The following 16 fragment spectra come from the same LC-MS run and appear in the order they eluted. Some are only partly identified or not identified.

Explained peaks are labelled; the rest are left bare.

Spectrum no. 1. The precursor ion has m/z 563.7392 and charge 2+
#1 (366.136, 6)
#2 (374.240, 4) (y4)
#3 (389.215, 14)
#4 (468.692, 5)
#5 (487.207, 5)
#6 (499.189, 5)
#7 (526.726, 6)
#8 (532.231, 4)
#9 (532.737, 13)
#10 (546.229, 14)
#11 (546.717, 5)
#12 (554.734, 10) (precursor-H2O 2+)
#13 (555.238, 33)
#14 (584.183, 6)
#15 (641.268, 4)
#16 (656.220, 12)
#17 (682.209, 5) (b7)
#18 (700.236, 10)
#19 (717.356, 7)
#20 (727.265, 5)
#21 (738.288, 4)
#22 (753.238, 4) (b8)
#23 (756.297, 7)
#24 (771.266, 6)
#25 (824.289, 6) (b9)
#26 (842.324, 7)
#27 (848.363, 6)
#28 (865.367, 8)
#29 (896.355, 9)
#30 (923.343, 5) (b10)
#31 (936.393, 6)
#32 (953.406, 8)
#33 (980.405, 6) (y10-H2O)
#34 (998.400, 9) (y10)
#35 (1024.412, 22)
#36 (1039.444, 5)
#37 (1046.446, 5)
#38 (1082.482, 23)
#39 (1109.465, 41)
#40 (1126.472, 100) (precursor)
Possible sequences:
#1 GADKDAAAAVGK with an iron(III) ion in place of three protons (+52.911 Da); the site is not settled | 40%

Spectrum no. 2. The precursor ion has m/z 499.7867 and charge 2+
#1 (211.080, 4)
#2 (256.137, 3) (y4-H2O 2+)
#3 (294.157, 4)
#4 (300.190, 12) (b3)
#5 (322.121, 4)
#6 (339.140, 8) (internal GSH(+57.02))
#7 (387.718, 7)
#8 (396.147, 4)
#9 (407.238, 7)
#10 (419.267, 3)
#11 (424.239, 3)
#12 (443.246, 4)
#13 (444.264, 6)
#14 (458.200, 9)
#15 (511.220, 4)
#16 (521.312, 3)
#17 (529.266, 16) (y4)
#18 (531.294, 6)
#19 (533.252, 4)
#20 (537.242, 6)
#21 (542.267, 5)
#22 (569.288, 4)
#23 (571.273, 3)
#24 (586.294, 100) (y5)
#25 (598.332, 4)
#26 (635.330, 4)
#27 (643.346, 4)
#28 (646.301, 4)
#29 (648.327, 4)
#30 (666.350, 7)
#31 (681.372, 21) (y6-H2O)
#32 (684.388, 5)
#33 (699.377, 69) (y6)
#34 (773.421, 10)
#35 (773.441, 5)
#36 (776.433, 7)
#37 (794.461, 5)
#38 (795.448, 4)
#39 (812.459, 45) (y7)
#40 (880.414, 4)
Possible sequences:
#1 SVLIGSH(+57.02)TK | 65%
#2 SVLIGSHTK(+57.02) | 5%

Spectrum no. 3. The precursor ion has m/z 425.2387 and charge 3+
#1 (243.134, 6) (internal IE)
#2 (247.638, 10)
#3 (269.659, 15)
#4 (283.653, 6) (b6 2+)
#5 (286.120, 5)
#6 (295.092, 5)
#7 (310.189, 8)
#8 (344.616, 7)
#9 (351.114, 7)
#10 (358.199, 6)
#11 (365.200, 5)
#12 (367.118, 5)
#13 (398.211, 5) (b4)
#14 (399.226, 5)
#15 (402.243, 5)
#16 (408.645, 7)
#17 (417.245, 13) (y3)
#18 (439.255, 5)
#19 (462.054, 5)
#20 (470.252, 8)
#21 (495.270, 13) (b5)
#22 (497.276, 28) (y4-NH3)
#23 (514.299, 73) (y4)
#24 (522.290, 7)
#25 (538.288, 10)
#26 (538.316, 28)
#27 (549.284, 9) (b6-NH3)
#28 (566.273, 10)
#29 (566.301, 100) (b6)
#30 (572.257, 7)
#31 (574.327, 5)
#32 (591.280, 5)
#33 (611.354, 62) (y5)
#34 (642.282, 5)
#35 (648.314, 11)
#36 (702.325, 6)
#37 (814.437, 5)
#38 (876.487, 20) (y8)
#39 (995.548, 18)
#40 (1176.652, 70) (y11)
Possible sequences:
#1 PGSRPAPPPIER | 99%
Elemental formula: C56H92N18O16; Error: +0.3 ppm; Bond coverage: 7 of 11; Organism: Caulobacter vibrioides; Residues the ladder does not order: G2-R4, I10-R12

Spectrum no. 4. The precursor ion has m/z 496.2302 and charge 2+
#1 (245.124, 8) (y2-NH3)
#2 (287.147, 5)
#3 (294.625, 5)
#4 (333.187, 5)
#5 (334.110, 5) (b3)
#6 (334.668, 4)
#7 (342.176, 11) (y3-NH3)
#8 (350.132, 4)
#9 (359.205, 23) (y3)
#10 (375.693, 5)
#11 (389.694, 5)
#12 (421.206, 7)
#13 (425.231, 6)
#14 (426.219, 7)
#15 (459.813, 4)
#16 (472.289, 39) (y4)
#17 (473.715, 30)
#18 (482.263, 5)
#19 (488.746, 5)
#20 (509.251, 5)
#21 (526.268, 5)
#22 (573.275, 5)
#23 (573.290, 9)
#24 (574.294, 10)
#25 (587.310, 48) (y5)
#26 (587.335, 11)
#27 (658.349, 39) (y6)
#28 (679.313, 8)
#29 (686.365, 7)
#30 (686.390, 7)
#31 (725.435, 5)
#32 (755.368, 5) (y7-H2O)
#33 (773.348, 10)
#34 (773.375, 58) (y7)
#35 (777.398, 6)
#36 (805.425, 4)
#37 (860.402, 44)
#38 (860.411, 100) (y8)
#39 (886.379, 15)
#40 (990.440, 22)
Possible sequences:
#1 MSDADLPSR | 99%
Elemental formula: C39H66N12O16S; Error: +1.8 ppm; Bond coverage: 6 of 8; Organism: Caulobacter vibrioides; Residues the ladder does not order: P7-R9

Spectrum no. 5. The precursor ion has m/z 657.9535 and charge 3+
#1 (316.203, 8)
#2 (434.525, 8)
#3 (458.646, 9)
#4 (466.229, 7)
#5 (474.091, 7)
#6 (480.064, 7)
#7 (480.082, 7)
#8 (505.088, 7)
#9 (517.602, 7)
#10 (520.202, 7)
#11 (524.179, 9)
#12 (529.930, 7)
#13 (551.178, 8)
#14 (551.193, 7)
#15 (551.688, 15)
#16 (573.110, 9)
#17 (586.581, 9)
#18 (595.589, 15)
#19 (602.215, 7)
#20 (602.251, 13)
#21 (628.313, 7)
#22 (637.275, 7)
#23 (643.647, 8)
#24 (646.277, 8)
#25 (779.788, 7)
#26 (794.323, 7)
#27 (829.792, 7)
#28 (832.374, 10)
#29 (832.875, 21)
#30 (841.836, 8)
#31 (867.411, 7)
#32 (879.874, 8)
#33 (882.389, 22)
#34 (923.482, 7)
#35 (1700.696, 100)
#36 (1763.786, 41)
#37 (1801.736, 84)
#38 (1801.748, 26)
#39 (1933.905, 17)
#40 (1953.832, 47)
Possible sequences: not identified

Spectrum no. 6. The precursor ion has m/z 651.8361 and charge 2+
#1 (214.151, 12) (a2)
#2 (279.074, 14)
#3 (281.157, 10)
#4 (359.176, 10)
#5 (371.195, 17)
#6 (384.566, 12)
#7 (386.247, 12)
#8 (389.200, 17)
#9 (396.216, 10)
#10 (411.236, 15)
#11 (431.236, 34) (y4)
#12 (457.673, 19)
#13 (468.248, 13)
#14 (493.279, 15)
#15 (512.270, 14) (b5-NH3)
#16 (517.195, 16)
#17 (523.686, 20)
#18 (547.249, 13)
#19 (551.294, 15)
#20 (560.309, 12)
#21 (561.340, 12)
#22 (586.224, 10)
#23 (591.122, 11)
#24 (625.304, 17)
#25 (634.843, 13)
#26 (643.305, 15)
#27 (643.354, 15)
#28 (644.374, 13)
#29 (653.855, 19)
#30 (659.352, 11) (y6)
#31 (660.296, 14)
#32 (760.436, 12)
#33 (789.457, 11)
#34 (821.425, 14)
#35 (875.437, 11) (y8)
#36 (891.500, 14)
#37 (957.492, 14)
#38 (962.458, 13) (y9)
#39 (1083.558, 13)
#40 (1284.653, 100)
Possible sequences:
#1 QLVSTDLN(+0.98)GQAR | 80%

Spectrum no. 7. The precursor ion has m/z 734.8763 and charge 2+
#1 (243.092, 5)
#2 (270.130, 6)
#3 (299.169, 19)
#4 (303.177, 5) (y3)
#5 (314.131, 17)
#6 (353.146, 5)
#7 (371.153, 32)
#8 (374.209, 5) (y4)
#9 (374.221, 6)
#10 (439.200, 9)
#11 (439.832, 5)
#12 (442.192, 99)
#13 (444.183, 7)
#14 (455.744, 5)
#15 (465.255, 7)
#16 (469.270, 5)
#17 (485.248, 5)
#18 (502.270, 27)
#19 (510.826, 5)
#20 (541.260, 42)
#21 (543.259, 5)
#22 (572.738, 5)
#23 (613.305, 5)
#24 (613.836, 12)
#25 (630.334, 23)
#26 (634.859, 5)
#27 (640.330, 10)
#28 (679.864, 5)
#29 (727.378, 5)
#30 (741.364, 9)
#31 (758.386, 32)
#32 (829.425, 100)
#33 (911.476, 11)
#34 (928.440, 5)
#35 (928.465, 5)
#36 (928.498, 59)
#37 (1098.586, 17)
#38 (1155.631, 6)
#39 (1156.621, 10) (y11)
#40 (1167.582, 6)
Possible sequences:
#1 FYETADPRLAGAR isolated at M+2 | 55%

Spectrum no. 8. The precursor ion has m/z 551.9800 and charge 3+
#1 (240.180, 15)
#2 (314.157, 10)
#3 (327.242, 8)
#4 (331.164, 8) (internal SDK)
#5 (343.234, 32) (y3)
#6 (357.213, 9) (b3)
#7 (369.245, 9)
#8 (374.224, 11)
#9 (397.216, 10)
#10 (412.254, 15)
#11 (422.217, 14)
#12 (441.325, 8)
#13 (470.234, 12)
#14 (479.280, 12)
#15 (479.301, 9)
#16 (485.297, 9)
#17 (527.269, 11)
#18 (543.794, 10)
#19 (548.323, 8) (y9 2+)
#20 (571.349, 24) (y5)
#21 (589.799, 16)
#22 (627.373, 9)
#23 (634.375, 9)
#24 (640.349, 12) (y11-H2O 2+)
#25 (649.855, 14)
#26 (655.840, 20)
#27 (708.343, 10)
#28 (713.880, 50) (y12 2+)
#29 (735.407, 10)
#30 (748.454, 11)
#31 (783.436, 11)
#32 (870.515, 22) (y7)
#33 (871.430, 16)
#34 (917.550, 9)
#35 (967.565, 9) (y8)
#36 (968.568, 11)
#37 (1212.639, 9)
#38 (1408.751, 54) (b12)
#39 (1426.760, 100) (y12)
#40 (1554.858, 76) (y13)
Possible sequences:
#1 VKESDKPWIVEPVK | 99%
Elemental formula: C77H124N18O22; Error: +2.7 ppm; Bond coverage: 9 of 13; Organism: Caulobacter vibrioides; Residues the ladder does not order: S4-D5, W8-I9, V10-E11, V13-K14

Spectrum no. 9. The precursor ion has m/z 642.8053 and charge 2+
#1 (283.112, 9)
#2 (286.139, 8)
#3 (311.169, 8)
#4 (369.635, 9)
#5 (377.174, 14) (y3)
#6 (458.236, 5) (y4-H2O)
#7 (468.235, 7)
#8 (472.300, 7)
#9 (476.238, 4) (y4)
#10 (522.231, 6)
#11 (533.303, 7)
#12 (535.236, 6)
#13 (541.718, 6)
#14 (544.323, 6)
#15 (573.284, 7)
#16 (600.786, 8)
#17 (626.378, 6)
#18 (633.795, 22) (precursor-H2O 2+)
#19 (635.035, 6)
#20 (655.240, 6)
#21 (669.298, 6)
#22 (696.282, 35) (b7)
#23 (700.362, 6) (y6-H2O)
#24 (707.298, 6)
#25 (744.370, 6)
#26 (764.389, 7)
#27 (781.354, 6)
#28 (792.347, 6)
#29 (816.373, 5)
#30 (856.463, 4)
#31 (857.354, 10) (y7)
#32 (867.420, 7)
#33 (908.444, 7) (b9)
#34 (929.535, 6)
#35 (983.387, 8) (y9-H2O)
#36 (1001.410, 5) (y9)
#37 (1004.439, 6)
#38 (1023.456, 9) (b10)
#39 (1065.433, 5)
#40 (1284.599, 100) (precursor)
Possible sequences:
#1 ALVSGDELVDSR and an aluminium ion in place of three protons (+23.958 Da), position not fixed by the fragments | 90%
Organism: Caulobacter vibrioides

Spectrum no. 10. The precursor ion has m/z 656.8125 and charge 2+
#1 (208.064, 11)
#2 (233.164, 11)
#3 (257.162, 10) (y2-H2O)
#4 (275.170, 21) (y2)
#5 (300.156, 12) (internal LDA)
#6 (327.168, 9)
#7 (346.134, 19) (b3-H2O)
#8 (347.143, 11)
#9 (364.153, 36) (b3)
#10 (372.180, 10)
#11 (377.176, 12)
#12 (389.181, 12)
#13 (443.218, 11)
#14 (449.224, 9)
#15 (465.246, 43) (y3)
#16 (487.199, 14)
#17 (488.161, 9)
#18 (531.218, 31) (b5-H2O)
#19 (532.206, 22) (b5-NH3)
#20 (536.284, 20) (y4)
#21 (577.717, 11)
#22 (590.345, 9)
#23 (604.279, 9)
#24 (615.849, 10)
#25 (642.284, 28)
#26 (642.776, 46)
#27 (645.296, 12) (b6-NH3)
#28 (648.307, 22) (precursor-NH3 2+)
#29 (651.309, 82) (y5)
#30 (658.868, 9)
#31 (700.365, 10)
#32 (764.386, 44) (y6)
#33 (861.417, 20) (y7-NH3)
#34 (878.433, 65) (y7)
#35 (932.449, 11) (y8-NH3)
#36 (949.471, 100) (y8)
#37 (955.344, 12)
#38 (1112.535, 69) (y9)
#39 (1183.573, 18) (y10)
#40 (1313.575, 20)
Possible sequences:
#1 EAYANLDAW(+3.99)QK | 90%
Elemental formula: C58H85N15O20; Error: +0.7 ppm; Bond coverage: 9 of 10; Organism: Caulobacter vibrioides; Residues the ladder does not order: Q10-K11

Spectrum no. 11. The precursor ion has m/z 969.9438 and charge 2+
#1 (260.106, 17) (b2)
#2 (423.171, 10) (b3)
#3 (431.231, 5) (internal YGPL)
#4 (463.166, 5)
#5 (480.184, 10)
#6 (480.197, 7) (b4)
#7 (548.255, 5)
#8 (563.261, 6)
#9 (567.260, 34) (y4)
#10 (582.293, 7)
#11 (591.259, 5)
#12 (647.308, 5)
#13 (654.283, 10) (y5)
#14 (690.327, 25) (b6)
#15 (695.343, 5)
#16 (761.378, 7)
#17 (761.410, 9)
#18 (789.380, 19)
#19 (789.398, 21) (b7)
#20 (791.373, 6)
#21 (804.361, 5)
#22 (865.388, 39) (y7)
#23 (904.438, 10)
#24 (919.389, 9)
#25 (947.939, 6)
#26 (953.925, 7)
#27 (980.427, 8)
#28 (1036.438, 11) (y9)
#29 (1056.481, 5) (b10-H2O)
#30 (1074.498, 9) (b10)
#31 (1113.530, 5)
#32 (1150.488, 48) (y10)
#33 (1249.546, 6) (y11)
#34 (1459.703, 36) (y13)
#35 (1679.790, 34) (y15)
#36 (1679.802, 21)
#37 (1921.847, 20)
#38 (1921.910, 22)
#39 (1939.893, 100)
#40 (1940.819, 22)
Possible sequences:
#1 VC(+57.02)YGPLVNGNPNSPYC(+57.02)K | 99%
Elemental formula: C84H127N23O26S2; Error: -1.7 ppm; Bond coverage: 9 of 16; Organism: Caulobacter vibrioides; Residues the ladder does not order: V1-C2, P5-L6, G9-N10, P11-N12, P14-K17

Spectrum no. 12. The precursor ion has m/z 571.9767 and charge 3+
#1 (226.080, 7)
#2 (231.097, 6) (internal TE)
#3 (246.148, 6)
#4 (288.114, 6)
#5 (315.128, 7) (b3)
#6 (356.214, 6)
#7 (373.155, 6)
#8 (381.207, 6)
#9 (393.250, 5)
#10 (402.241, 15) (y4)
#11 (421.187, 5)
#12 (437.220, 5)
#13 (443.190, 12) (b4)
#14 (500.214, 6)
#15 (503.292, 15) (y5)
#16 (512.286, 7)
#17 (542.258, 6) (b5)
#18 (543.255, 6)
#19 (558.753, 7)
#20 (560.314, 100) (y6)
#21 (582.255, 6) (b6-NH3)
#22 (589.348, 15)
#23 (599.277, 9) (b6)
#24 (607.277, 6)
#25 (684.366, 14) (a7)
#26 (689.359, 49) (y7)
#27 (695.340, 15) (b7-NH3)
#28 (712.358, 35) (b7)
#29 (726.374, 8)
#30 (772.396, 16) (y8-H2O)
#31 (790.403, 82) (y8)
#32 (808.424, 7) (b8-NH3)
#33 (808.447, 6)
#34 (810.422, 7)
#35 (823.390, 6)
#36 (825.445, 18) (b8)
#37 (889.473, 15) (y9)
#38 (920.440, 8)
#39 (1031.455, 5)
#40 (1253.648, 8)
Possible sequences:
#1 AENQVGLIVTEGTGVAR | 99%
Elemental formula: C72H124N22O26; Error: +1.5 ppm; Bond coverage: 11 of 16; Organism: Caulobacter vibrioides; Residues the ladder does not order: A1-N3, G14-R17

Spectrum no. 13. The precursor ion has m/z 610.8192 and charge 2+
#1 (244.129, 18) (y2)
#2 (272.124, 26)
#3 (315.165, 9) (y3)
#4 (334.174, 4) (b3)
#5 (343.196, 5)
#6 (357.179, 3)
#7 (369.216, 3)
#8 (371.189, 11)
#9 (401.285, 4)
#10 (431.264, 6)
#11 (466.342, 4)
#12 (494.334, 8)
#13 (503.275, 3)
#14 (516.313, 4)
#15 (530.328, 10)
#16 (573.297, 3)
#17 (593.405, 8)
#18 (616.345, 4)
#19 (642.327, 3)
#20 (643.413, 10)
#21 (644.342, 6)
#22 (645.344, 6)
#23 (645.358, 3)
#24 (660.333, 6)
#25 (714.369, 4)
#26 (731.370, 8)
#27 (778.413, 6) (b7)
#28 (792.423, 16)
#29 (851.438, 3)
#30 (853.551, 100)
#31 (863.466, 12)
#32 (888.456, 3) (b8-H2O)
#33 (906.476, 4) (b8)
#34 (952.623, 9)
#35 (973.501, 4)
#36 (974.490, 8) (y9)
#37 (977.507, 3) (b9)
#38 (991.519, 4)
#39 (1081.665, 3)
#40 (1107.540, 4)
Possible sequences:
#1 FVSPIAYQAPQ | 90%
Elemental formula: C58H85N13O16; Error: +0.1 ppm; Bond coverage: 5 of 10; Organism: Caulobacter vibrioides; Residues the ladder does not order: F1-V2, P4-Y7, P10-Q11
Probably mixed in: LDQAFDEIIR, charge 2, m/z 610.32; its peaks: b3 357.179; y3 401.285; y4 530.328; y5 645.358; y6 792.423; y7 863.466; y8 991.519

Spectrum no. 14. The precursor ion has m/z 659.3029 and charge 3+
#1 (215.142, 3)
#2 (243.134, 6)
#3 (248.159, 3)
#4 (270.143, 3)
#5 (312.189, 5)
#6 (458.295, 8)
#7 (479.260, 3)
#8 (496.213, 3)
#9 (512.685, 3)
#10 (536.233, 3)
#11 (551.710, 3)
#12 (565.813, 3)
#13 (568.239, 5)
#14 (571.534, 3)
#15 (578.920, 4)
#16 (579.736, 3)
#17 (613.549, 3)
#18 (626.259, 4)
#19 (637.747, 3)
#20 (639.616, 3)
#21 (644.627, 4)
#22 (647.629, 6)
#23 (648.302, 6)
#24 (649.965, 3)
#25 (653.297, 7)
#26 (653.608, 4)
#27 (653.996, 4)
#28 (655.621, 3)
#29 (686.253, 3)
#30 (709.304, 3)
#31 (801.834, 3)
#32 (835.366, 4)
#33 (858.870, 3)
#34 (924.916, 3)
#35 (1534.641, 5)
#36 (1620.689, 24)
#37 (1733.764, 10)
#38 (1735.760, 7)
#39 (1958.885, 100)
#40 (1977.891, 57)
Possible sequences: no reliable match

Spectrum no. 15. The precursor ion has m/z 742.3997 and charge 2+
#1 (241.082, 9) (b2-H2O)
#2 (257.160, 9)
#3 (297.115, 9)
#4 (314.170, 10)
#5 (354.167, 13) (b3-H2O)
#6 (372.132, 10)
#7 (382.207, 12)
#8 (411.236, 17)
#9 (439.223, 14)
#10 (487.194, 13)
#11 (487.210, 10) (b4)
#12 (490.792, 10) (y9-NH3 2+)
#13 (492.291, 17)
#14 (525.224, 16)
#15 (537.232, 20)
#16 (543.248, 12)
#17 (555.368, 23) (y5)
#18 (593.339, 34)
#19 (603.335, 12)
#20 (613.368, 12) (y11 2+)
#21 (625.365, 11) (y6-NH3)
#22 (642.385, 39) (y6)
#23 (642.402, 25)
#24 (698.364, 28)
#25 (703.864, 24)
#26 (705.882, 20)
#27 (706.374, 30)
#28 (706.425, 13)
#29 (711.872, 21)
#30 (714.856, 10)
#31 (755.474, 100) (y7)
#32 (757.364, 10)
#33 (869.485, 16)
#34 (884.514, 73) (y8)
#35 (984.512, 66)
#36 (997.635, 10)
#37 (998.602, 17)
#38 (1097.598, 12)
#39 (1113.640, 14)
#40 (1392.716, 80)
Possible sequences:
#1 EELDLELSPVLAR | 99%
Elemental formula: C65H110N16O23; Error: -5.5 ppm; Bond coverage: 6 of 12; Organism: Caulobacter vibrioides; Residues the ladder does not order: L3-D4, P9-R13

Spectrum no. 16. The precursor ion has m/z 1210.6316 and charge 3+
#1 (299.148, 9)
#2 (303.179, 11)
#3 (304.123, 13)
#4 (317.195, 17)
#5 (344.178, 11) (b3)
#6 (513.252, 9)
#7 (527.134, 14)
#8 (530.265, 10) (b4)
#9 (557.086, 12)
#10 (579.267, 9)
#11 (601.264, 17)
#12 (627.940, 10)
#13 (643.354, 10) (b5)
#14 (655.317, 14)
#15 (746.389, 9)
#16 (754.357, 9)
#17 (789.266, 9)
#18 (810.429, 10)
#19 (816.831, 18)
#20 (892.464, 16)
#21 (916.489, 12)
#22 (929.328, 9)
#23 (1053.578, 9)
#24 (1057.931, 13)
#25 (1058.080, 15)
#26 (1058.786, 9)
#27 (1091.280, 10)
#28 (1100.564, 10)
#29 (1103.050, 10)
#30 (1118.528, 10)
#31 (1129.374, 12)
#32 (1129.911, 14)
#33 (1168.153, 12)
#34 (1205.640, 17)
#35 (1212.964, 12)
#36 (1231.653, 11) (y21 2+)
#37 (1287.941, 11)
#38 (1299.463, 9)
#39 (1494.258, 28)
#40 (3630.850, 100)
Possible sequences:
#1 LETWLFDFDEDLYGQIIETDLVAFLRPELK isolated at M+1 | 30%
#2 LETWLFDFDEDLYGQ(+0.98)IIETDLVAFLRPELK | 30%

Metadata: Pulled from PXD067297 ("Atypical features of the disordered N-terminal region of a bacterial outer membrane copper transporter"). Origin (species): Caulobacter vibrioides NA1000. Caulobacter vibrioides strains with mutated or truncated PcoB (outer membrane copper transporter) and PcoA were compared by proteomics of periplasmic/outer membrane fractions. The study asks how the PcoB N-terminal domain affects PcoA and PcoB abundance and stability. Sample conditions: strain: NA1000; medium: PYE. The protease used was trypsin. These spectra were measured on timsTOF Pro.